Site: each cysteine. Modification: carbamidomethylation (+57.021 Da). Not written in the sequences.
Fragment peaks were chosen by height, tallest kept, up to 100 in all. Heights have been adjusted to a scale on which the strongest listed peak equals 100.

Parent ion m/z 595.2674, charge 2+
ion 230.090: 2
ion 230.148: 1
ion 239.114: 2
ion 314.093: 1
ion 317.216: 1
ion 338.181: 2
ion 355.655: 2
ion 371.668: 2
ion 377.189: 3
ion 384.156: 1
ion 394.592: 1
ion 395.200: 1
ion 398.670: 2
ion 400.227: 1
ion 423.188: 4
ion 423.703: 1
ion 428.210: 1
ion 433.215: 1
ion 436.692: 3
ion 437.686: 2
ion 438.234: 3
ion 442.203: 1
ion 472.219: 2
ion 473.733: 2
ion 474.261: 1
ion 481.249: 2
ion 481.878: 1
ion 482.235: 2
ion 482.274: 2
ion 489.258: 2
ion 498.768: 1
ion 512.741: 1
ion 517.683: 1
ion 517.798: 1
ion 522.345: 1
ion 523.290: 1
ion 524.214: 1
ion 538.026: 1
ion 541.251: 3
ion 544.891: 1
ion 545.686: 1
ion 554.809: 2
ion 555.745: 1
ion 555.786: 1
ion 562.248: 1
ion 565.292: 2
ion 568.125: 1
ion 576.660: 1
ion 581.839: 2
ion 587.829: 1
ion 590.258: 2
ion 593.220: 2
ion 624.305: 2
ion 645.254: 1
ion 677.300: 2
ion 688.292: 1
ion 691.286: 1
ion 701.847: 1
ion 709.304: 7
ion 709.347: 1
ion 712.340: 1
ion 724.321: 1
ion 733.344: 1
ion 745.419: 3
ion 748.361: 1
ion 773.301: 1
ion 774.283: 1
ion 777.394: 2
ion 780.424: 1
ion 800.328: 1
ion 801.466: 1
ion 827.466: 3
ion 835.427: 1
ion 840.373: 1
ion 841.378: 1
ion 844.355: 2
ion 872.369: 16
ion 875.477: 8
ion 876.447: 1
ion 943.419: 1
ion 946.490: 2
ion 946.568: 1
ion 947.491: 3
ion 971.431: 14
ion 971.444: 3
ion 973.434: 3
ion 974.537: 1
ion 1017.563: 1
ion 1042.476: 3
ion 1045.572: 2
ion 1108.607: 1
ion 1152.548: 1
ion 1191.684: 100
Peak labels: 872.369 -> b8, 709.304 -> b7, 971.444 -> b9, 1042.476 -> b10, 436.692 -> b8^2, 377.189 -> b4-H2O, 239.114 -> b2, 338.181 -> b3, 512.741 -> b10-H2O^2, 395.200 -> b4, 691.286 -> b7-H2O
Rank 1: THVGPCGYVAE
Certainty: 0.98
Chemical formula: C51H76N14O17S
Bonds covered: 7 of 10
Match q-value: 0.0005
Precursor neutral mass: 1188.520 Da
Termini: one end was not made by the enzyme
Residues whose order the peaks leave open: T1-H2, P5-G7

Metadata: The sample is from Caulobacter vibrioides NA1000. enzyme=trypsin. The instrument was timsTOF Pro.